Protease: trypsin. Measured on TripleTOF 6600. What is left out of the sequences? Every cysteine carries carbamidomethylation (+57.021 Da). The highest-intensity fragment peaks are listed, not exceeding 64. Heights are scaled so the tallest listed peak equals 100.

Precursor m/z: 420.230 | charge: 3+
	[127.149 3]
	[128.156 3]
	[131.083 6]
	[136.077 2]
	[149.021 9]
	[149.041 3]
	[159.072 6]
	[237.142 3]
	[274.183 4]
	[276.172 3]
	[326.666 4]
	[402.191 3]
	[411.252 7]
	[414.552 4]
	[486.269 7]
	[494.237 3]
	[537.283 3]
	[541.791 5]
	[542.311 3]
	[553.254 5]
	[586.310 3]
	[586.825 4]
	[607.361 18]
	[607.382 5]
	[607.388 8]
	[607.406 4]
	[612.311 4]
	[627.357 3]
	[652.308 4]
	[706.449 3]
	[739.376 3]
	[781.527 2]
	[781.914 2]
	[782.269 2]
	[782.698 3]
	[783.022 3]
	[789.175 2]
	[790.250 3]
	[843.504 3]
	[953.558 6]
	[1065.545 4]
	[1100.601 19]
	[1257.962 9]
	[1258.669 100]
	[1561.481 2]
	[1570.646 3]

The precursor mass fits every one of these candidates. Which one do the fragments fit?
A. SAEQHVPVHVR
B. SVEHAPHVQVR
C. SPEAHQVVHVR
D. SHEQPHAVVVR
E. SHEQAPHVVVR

Answer A: SAEQHVPVHVR. The b and y ion matches total 8 for A, 2 for B, 3 for C, 2 for D and 3 for E.

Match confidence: 90%
Matched peaks: 131.083 -> a2, 274.183 -> y2, 411.252 -> y3, 414.552 -> precursor-NH3+++, 494.237 -> int EQHV, 541.791 -> y9-H2O++, 586.310 -> y10++, 607.361 -> y5, 652.308 -> b6, 706.449 -> y6, 843.504 -> y7, 1100.601 -> y9, 1258.669 -> precursor